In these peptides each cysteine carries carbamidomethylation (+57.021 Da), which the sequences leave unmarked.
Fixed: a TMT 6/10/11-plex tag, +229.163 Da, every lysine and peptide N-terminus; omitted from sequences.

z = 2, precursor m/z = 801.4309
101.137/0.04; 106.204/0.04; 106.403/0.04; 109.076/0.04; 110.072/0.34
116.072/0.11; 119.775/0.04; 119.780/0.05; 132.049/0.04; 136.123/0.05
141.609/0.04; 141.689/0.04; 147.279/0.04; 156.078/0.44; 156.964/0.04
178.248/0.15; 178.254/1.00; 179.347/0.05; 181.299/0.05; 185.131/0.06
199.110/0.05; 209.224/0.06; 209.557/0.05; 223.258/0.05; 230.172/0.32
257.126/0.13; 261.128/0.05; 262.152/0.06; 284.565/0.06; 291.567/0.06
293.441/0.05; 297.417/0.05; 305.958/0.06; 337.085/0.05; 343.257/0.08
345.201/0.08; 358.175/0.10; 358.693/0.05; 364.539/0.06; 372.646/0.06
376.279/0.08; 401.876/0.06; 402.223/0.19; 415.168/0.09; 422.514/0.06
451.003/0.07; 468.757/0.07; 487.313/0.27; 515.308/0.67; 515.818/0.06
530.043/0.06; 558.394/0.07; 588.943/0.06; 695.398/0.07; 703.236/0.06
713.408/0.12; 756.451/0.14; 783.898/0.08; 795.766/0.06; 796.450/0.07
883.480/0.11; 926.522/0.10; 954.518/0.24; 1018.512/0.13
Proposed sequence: DGIPTM(ox)SAILTTH
Match probability: 99%
Modified residues: oxidation on M6
Error: +8.7 ppm
Intensity explained: 45%
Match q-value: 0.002
Protein match: Type I restriction enzyme endonuclease subunit (Dhaf_3955, B8FSI0)
Position in protein: 564-576
Protein's organism: Desulfitobacterium hafniense
Precursor neutral mass: 1600.847 Da
Specificity: one end was not made by the enzyme
Annotation:
156.078 y1
257.126 y2
358.175 y3
345.201 b1
402.223 b2
515.308 b3
713.408 b5
1018.512 b8
695.398 b5-H2O
796.450 b6-CH4SO
883.480 b7-CH4SO
954.518 b8-CH4SO
487.313 a3
110.072 Imm-H
230.172 whole tag

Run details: The sample material stems from Desulfitobacterium hafniense DCB-2. The sample: strain: DCB-2; material: cells; extract: OFF-Gel peptide fraction; fraction: 05. Proteins were digested with trypsin. Run on Orbitrap Fusion Lumos, fragmented with HCD.